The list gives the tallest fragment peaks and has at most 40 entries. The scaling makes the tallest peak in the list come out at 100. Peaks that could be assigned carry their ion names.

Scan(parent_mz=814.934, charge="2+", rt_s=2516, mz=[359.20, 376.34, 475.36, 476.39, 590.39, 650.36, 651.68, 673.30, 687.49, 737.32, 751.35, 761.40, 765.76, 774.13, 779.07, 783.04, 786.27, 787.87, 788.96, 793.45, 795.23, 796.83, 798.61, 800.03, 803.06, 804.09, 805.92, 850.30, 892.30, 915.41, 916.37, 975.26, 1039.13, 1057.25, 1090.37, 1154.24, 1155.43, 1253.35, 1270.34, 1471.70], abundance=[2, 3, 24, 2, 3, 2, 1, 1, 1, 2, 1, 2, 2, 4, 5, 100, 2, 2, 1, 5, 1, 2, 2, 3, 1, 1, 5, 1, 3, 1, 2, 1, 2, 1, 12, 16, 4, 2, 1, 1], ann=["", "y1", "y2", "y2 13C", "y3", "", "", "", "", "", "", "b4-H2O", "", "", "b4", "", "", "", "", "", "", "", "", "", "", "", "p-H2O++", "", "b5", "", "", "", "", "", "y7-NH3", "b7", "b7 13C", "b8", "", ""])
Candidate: [TMT6plex]-EYQELM[Oxidation]N[Deamidated]VK[TMT6plex], probability 99%
Modified residues: a TMT 6/10/11-plex tag on the N-terminus, oxidation on M6, deamidation on N7 and a TMT 6/10/11-plex tag on K9
Molecular formula: C66[13C]8H119N13[15N]2O23S
Intensity explained: 36%
Bonds covered: 5 of 8
Neutral mass: 1627.853 Da

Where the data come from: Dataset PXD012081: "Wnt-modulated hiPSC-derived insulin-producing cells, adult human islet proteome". The sample analysed here came from Homo sapiens. Sample conditions: run type: fraction series; material: hiPSC-derived pancreatic endocrine cells and adult pancreatic islets (mixed in TMT pool); extract: basic pH reversed-phase peptide fraction. Protease: trypsin. The fragmentation method was CID, and the measurements were made on Orbitrap Fusion. Expect fragment mass errors of up to 0.5 m/z.